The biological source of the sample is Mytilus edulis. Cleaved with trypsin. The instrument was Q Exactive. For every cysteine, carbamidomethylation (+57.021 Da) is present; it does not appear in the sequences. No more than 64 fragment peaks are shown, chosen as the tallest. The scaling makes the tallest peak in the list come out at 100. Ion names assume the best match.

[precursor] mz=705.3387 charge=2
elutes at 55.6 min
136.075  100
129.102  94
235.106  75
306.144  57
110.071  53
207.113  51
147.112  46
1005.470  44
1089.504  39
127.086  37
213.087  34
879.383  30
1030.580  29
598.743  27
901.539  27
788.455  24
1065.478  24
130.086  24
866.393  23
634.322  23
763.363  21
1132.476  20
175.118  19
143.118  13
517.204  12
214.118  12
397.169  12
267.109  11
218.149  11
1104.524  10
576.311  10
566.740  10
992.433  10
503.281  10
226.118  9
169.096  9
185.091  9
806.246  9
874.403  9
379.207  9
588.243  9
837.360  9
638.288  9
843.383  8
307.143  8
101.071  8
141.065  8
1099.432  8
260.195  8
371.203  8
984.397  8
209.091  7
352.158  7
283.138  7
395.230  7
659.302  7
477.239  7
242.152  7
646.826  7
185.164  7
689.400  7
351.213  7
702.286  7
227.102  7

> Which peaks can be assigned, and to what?
y1 +K 147.112, y2 +A 218.149, y5 +GEV 503.281, y6 +M 634.322, y7 +E 763.363, y9 +NQ 1005.470, y10 +V 1104.524, b2 +YA 235.106, b3 +A 306.144, y1-H2O 129.102, y1-NH3 130.086, y8-NH3 874.403, a2 207.113, imm. Q 101.071, imm. Y 136.075

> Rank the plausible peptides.
YAAVNQEMGEVAK, probability 99%

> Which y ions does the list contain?
y1, y2, y5, y6, y7, y9 and y10.